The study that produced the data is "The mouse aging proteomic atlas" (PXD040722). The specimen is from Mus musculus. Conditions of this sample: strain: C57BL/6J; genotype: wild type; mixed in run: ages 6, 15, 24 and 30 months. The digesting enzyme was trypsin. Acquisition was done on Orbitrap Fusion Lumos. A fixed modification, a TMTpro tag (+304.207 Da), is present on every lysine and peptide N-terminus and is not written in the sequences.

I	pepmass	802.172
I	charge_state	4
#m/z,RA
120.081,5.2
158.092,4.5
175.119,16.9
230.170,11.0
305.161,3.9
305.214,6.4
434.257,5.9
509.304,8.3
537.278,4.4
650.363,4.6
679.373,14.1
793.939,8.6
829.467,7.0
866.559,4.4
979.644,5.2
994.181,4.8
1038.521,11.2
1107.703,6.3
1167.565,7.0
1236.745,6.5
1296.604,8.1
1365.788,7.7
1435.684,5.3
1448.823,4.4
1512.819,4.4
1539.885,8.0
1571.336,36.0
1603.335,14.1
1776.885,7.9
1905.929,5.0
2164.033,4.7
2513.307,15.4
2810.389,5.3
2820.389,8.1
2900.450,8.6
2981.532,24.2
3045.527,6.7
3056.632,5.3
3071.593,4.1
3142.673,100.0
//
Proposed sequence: EKLQEEM(+15.99)LQREEAESTLQSFR (confidence 0.99)
PTMs: oxidation on M7; Chemical formula: C124[13C]14H227N33[15N]4O47S; Intensity explained: 35%; From protein: Vimentin (Vim, P20152); Location: 187-207; Species: Mus musculus; Neutral mass: 3204.659 Da; Order taken from the database: L8-R10, A13-T16, Q18-F20
Assigned peaks: 175.119: y1+, 537.278: y4+, 650.363: y5+, 1038.521: y9+, 1167.565: y10+, 1296.604: y11+, 434.257: b1+, 866.559: b2+, 979.644: b3+, 1107.703: b4+, 1236.745: b5+, 1365.788: b6+, 1512.819: b7+, 158.092: y1-NH3+, 305.161: y2-NH3+, 1435.684: y12-NH3+, 1776.885: y15-CH4SO+, 1905.929: y16-CH4SO+, 1448.823: b7-CH4SO+, 1603.335: precursor++, 120.081: immonium F, 305.214: tag ion